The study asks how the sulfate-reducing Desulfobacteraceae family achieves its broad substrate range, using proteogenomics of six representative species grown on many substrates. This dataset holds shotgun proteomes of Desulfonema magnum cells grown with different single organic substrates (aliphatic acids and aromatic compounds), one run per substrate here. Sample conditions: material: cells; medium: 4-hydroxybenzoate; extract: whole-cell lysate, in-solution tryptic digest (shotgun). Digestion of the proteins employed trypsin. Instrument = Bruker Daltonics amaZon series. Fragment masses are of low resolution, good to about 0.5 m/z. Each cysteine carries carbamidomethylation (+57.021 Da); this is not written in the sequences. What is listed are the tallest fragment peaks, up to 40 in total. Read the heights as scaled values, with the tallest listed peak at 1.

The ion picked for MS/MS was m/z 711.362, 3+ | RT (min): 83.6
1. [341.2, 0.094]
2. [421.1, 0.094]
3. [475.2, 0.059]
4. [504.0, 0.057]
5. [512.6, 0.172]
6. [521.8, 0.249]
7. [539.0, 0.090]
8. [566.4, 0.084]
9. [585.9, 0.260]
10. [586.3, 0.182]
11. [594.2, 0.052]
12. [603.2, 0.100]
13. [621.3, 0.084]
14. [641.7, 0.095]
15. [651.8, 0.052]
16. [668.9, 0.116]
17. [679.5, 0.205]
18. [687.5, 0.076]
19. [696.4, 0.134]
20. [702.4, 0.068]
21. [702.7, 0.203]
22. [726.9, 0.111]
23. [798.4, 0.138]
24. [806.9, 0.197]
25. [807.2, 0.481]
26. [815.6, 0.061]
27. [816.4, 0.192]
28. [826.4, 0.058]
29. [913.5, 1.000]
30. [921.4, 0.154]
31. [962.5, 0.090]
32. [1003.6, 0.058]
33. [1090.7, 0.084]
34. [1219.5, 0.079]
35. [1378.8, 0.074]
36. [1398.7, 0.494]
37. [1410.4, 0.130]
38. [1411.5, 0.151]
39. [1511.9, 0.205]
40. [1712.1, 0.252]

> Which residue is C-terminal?
Lysine, i.e. K.

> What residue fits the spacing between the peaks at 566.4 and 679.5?
Gap 113.1: leucine or isoleucine (L/I), residue mass 113.1.

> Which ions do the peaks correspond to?
y6+ 566.4
y7+ 679.5
y8+ 816.4
y9+ 913.5
y10++ 521.8
y11++ 585.9
y13+ 1398.7
y14+ 1511.9
y15++ 807.2
y16+ 1712.1
y17++ 921.4
y18+++ 668.9
b4+ 421.1
b6+ 621.3
b9+ 962.5
b10+ 1090.7
b11+ 1219.5
b6-H2O+ 603.2
b8-H2O+ 815.6
y12-H2O++ or y12-NH3++ 641.7

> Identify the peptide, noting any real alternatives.
AGYEVTIVEKEPHIGGYAAK - almost certain, 99%

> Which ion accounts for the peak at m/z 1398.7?
Peak m/z 1398.7 -> y13+: the last 13 residues (VEKEPHIGGYAAK), charge 1+.